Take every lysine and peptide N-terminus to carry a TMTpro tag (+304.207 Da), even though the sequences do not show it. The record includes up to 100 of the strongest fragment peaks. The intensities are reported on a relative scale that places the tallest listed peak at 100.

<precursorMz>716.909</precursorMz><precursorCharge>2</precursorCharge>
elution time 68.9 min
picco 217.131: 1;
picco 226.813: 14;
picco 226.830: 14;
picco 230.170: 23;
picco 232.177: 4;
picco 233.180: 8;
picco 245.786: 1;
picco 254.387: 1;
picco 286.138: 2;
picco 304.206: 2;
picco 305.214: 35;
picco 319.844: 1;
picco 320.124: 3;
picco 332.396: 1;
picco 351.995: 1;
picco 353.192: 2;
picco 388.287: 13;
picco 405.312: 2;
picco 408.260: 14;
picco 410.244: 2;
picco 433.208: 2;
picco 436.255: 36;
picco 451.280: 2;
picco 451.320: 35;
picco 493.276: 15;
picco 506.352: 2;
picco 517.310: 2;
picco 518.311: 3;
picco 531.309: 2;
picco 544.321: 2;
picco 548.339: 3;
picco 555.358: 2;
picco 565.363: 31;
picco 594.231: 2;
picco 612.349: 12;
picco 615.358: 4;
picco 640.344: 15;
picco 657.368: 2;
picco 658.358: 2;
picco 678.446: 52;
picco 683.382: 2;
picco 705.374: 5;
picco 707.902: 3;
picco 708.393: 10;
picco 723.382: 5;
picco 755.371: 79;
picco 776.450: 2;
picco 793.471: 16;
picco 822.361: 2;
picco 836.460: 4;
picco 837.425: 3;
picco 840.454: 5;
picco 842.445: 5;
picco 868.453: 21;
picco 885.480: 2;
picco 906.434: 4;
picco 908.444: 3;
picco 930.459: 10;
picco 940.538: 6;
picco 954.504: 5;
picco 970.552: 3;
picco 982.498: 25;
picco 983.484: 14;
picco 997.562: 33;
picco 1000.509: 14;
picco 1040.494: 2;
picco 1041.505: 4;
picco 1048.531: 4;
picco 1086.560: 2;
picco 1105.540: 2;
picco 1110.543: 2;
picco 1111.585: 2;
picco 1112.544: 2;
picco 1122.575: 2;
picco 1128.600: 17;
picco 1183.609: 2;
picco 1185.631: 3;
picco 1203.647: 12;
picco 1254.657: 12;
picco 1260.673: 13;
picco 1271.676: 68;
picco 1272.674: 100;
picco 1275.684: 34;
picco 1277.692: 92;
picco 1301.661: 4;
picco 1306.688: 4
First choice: MGFDLNK [99%]
Mods: only the fixed ones
Molecular formula: C52[13C]14H107N11[15N]4O17S
Cleavages seen: 6 of 6
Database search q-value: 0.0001
Protein: Restriction endonuclease type I HsdR N-terminal domain-containing protein (Bd2673, Q6MJU5)
Protein positions: 91-97
Marked peaks:
mz,ion
451.32,y1
565.36,y2
678.45,y3
793.47,y4
940.54,y5
997.56,y6
436.26,b1
493.28,b2
640.34,b3
755.37,b4
868.45,b5
982.50,b6
548.34,y2-NH3
776.45,y4-NH3
408.26,a1
612.35,a3
840.45,a5
954.50,a6
707.90,p-H2O^2+
708.39,p-NH3^2+
320.12,internal GFD
433.21,internal GFDL
305.21,tag ion
Probably mixed in: DTTTIIDGVGEEAAIQGR/3 at m/z 717.38, with y5 544.32, y6 615.36, b4 723.38, y9 930.46, b10 1277.69

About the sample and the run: The sample was prepared from Bdellovibrio bacteriovorus HD100. Experimental condition: strain: HD100 and K-12 MG1655; material: cell pellet; genotype: wild type; medium: Ca/HEPES buffer. The proteins were cleaved with trypsin. MS instrument: Orbitrap Fusion Lumos.